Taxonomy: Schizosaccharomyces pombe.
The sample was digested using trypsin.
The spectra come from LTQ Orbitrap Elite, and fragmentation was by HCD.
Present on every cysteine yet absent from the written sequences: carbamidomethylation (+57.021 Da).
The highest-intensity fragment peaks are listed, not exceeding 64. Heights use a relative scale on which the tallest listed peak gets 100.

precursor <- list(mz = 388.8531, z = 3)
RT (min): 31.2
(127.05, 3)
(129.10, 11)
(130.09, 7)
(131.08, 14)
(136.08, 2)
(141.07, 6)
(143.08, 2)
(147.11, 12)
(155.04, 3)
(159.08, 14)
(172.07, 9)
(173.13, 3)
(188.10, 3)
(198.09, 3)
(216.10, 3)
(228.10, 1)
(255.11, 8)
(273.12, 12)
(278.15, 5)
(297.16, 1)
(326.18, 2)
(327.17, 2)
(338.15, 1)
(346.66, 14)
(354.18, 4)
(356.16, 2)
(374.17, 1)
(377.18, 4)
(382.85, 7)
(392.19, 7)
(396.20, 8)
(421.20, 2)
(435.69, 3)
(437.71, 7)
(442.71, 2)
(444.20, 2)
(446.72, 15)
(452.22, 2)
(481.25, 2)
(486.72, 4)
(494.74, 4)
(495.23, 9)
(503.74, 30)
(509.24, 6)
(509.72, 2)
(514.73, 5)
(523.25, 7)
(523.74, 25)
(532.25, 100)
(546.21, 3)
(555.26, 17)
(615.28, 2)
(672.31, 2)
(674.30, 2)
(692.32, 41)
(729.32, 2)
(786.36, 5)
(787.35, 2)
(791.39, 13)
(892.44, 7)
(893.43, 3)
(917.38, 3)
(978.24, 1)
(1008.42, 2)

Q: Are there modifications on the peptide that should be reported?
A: Modifications to report: none.

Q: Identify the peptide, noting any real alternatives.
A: TGNTVHYNMK
Probability correct: 99%

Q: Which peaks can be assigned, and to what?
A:
y9^2+	532.25
y5	692.32
y8^2+	503.74
y9-17^2+	523.74
y4	555.26
y7^2+	446.72
y5^2+	346.66
b2	159.08
a2	131.08
y6	791.39
y1	147.11
b3	273.12
y1-18	129.10
y8-17^2+	495.23
internal GN	172.07
b3-18	255.11
y6^2+	396.20
y1-17	130.09
precursor-18^3+	382.85
y7-18^2+	437.71
y9-18^2+	523.25
y7	892.44
y3	392.19
b2-18	141.07
y2	278.15
y8-18^2+	494.74
internal NT	216.10
internal NT-18	198.09
internal NT-28	188.10
internal HYNM	546.21
b8-17^2+	435.69
b4-18	356.16
b9^2+	509.72
b8^2+	444.20
imm(Y)	136.08
y5-17^2+	338.15
b4	374.17

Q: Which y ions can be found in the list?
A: y1, y2, y3, y4, y5, y6, y7, y8 and y9.

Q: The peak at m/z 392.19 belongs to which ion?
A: What appears at m/z 392.19 is y3, namely the last 3 residues (NMK), charge 1+.